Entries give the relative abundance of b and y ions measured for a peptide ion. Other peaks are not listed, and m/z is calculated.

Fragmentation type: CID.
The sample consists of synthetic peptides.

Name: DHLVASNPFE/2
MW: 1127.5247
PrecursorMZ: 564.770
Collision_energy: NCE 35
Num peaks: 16
268.645 1 b5++
312.161 1 b6++
465.246 21 b4+
491.243 30 b9++
506.225 21 y4+
507.256 6 y9++
536.283 17 b5+
593.257 9 y5+
623.315 21 b6+
664.294 19 y6+
737.358 100 b7+
763.362 3 y7+
834.410 11 b8+
876.446 1 y8+
981.479 32 b9+
1013.505 1 y9+

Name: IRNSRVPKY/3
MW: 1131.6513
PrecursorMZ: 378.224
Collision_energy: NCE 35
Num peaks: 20
182.081 24 y1+
192.621 1 b3++
236.137 1 b4++
253.652 1 y4++
270.192 1 b2+
310.176 1 y2+
314.188 6 b5++
331.703 2 y5++
363.722 11 b6++
384.235 1 b3+
407.229 2 y3+
412.248 8 b7++
432.240 2 y7++
476.296 100 b8++
506.297 1 y4+
510.291 7 y8++
627.369 1 b5+
726.437 1 b6+
823.490 1 b7+
863.473 1 y7+

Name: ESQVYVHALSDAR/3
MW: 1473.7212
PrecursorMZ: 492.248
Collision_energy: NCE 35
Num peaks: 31
175.119 1 y1+
181.095 1 y3++
217.082 1 b2+
224.611 1 y4++
246.156 7 y2+
281.153 1 y5++
345.140 1 b3+
361.183 2 y3+
385.201 10 y7++
422.203 1 b7++
434.735 32 y8++
444.209 1 b4+
448.215 13 y4+
457.722 1 b8++
514.264 1 b9++
516.267 100 y9++
557.780 1 b10++
561.299 2 y5+
565.801 22 y10++
607.272 1 b5+
615.293 5 b11++
629.831 5 y11++
632.336 1 y6+
673.347 1 y12++
706.341 1 b6+
769.395 1 y7+
843.400 1 b7+
868.464 1 y8+
914.437 1 b8+
1027.521 1 b9+
1031.527 1 y9+

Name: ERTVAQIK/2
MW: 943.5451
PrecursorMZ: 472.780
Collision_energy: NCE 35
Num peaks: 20
147.113 17 y1+
230.150 2 y4++
260.197 26 y2+
279.156 1 b5++
279.684 1 y5++
286.151 6 b2+
330.208 2 y6++
343.185 6 b6++
387.199 4 b3+
388.255 6 y3+
399.727 19 b7++
408.259 100 y7++
459.293 12 y4+
486.267 7 b4+
557.304 14 b5+
558.361 9 y5+
659.409 12 y6+
685.363 70 b6+
798.447 63 b7+
815.510 9 y7+